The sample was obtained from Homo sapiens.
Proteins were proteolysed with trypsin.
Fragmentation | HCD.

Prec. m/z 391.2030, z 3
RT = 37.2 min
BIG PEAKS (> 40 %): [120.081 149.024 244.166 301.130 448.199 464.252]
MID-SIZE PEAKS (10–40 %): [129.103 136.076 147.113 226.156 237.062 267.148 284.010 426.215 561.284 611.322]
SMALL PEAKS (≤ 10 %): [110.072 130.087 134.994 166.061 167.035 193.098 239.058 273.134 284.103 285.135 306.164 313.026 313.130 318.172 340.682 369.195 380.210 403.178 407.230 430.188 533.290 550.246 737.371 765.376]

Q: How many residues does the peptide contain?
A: Residue count: 9.

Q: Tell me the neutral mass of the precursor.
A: A neutral mass of 1170.587 Da follows from (m/z − 1.00728) × 3.

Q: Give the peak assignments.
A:
y1 +K 147.113
y2 +P 244.166
y3 +Y 407.230
y4 +G 464.252
y5 +F 611.322
y5^2 306.164
b2 +YH 301.130
b3 +F 448.199
b4 +L 561.284
b6 +FG 765.376
y1-H2O 129.103
y1-NH3 130.087
y2-H2O 226.156
b3-H2O 430.188
a2 273.134
a4 533.290
int(HF) 285.135
Imm-H 110.072
Imm-F 120.081
Imm-Y 136.076

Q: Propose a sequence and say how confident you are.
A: YHFLFGYPK [0.99]

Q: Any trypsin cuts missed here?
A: Zero missed sites.

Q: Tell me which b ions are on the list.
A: b2, b3, b4 and b6.

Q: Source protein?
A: Melanoma-associated antigen F1 (MAGEF1, Q9HAY2), residues 203 to 211.